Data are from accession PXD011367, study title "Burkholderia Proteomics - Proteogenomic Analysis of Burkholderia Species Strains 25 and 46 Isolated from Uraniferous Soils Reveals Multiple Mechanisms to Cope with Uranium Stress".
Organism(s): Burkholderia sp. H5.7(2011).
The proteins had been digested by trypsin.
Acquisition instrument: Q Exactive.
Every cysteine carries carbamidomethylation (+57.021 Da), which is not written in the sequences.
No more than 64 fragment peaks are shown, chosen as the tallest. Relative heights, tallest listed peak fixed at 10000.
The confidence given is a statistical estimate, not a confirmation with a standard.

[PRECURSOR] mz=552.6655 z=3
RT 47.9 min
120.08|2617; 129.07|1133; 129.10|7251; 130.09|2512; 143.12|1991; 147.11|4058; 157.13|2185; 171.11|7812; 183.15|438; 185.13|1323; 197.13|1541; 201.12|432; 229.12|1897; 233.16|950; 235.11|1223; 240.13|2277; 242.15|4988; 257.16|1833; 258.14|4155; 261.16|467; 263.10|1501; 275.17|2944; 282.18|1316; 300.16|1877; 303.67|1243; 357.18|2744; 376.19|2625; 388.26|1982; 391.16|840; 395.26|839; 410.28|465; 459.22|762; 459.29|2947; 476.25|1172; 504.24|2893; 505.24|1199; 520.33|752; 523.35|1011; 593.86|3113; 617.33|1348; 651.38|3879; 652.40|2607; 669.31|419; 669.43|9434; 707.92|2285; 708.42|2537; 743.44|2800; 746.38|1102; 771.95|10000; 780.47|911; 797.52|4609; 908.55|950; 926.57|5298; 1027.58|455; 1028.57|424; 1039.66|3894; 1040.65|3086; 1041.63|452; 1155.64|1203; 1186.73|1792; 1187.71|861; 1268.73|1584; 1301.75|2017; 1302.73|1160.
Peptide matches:
1. IGALDFLEKPIALQK (0.99)
Formula: C78H130N18O21 | Calculated mass: 1654.9658 Da | Matched intensity: 84% | Bond coverage: 13 of 14 | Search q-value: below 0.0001 | Observed mass: 1654.975 Da | Order not fixed by the main ion series: P10-I11
Interpreted peaks: 771.95 = y14^2+, 669.43 = y6, 171.11 = b2, 129.10 = y1-18, 926.57 = y8, 242.15 = b3, 797.52 = y7, 258.14 = y2-17, 147.11 = y1, 1039.66 = y9, 651.38 = y11^2+, 593.86 = y10^2+, 459.29 = y4, 275.17 = y2, 743.44 = y13^2+, 357.18 = internal GALD, 376.19 = internal LDF, 120.08 = F immonium, 652.40 = y6-17, 708.42 = y12^2+ isotope, 130.09 = y1-17, 707.92 = y12^2+, 157.13 = internal AL-28, 1301.75 = y11, 143.12 = a2, 388.26 = y3, 229.12 = internal LD, 300.16 = internal ALD, 257.16 = y2-18, 1186.73 = y10, 1268.73 = b12, 263.10 = internal DF, 617.33 = b6, 185.13 = internal AL, 282.18 = internal PIA, 235.11 = internal DF-28, 129.07 = internal GA, 908.55 = y8-18, 233.16 = internal FL-28, 395.26 = internal PIAL, 520.33 = y9^2+, 261.16 = internal FL, 410.28 = internal KPIA, 201.12 = internal LD-28